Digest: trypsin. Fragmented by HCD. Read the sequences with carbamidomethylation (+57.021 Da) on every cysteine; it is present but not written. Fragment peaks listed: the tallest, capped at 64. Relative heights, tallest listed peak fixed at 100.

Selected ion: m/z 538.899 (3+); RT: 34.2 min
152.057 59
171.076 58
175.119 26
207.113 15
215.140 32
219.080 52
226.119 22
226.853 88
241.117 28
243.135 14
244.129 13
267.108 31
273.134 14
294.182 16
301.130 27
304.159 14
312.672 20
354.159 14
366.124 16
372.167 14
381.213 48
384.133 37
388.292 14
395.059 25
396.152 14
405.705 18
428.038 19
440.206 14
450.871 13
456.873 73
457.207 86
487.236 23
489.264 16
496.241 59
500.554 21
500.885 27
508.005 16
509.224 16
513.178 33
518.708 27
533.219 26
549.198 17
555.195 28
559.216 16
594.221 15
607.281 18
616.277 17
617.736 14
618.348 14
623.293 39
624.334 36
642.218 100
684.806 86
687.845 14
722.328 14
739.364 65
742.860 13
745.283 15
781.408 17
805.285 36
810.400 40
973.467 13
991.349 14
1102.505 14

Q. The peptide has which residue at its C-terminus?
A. That is lysine (K).

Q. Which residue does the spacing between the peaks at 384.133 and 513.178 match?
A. Between the peaks lies a gap of 129.045, matching glutamate (E), for which the residue mass is 129.043.

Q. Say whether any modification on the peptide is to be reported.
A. The answer is no.

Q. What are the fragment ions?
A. 642.218 b5, 457.207 y11(3+) iso1, 684.806 y11(2+), 456.873 y11(3+), 739.364 y6, 496.241 y4, 219.080 a2, 381.213 y3, 810.400 y7, 384.133 b3, 624.334 y5, 805.285 b6, 513.178 b4, 267.108 int(HE), 500.885 y12(3+) iso1, 533.219 parent-NH3(3+), 487.236 y8(2+), 500.554 y12(3+), 312.672 y5(2+), 405.705 y7(2+), 607.281 y10-H2O(2+), 616.277 y10(2+), 366.124 b3-H2O, 294.182 y2, 559.216 int(HEEY), 396.152 int(HEE), 722.328 y6-NH3, 617.736 b10(2+), 1102.505 y9, 991.349 b8, 304.159 y5-NH3(2+), 973.467 y8, 244.129 int(DK)

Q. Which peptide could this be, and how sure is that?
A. DMHEEYADKDSFK (99%)